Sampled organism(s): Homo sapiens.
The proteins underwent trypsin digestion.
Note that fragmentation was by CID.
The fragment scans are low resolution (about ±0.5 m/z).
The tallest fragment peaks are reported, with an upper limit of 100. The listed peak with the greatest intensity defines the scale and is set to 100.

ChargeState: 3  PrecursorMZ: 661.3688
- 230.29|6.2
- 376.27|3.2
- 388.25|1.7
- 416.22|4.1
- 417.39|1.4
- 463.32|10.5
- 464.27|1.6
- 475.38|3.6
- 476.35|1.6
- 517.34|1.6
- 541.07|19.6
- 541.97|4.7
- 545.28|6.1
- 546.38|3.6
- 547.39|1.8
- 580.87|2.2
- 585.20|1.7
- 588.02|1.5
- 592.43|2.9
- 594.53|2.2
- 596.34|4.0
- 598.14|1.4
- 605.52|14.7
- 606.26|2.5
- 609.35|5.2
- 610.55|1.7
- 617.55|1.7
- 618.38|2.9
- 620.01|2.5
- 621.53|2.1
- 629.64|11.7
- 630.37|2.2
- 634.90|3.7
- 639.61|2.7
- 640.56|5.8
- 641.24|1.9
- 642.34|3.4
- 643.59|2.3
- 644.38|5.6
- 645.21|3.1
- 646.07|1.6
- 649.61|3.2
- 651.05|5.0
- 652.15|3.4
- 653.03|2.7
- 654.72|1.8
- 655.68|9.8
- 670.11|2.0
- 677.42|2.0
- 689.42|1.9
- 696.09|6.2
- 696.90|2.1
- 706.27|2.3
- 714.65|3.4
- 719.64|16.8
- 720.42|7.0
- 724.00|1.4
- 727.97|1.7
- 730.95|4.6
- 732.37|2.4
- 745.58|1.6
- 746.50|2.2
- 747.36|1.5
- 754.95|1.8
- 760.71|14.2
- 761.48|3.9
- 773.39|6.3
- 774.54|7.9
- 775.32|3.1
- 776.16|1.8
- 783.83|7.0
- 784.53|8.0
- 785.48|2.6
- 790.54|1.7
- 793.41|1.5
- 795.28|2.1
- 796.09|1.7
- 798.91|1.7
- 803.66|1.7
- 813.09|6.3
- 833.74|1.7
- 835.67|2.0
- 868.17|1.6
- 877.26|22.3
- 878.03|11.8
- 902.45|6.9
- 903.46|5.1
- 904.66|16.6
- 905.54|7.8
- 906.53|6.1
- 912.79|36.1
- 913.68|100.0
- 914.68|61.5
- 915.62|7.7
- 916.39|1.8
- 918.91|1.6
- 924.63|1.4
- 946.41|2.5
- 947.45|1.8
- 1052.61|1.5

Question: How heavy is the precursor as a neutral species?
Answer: With 1.00728 as the proton mass, (m/z − 1.00728) × 3 = 1981.085 Da.

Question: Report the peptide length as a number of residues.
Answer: Residue count: 10.

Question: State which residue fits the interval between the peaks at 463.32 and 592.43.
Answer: The gap comes to 129.11. The residue that fits is glutamate (E), residue mass 129.04.

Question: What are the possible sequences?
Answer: {"[+229.1629]-WEVEEMK[+229.1629]ESK[+229.1629]": 0.99}

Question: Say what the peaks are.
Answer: 376.27 y_1 | 416.22 b_1 | 417.39 b_1 M+1 | 463.32 y_2 | 464.27 y_2 M+1 | 541.07 y_5(2+) | 545.28 b_2 | 592.43 y_3 | 605.52 y_6(2+) | 644.38 b_3 | 655.68 precursor-H2O(3+) | 719.64 y_8(2+) | 760.71 b_8(2+) | 773.39 b_4 | 902.45 b_5

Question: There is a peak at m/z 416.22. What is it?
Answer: For m/z 416.22, the assignment is b_1: the first residue (W), charge 1+.

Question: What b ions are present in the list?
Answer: b1, b2, b3, b4, b5 and b8.

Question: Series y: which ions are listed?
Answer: y1, y2, y3, y5, y6 and y8.

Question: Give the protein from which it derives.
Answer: Calnexin (CANX, P27824), residues 104 to 113.